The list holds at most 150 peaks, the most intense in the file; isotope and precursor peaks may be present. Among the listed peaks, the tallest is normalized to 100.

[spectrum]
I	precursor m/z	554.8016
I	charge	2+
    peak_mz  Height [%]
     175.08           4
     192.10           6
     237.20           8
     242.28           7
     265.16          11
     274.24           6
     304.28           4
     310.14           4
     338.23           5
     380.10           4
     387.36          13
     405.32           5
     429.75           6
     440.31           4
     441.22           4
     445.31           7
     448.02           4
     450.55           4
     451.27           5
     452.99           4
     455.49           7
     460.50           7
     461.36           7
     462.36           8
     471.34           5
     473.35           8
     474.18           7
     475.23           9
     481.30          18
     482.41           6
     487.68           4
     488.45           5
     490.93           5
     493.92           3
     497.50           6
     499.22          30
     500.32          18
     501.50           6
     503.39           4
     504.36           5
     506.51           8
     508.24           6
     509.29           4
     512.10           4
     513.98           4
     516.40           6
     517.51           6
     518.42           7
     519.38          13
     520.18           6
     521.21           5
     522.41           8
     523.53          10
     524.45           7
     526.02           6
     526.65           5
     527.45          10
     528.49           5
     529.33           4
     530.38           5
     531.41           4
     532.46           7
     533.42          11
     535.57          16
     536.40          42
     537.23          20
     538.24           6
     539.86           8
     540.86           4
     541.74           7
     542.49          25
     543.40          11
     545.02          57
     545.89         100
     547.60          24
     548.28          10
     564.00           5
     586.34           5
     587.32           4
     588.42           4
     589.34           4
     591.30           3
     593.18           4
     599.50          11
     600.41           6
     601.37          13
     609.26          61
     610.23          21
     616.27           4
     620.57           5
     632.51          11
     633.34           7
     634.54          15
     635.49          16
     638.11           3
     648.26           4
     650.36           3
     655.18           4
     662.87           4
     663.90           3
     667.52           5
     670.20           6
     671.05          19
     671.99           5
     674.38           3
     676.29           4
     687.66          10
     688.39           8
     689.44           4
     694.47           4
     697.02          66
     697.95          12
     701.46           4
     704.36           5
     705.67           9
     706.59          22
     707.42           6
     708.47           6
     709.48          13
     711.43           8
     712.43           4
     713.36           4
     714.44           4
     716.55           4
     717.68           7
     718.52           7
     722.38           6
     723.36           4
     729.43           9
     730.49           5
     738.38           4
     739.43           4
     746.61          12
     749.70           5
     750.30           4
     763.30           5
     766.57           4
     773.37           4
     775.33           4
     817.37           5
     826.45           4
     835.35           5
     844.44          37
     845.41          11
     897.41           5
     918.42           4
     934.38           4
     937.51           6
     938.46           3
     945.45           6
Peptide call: YTDQTLIVR [0.99]
Theoretical neutral mass: 1107.5924 Da; Precursor error: -3.4 ppm; Bonds covered: 8 of 8; Neutral mass: 1107.589 Da; Residues whose order the peaks leave open: none
Peak annotations: y1 = 175.08, b2 = 265.16, y2 = 274.24, b3 = 380.10, y3 = 387.36, y8^2 = 473.35, y4 = 500.32, y4 13C = 501.50, b4 = 508.24, p-H2O^2 = 545.89, y5 = 601.37, b5 = 609.26, b5 13C = 610.23, y6-H2O = 711.43, b6 = 722.38, y6 = 729.43, y6 13C = 730.49, b7-H2O = 817.37, y7-H2O = 826.45, b7 = 835.35, y7 = 844.44, y7 13C = 845.41, b8 = 934.38

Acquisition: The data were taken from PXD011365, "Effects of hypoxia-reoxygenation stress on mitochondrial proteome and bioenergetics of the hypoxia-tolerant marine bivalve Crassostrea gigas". Organism: Magallana gigas. Proteolysis: trypsin. Expect fragment mass errors of up to 0.5 m/z.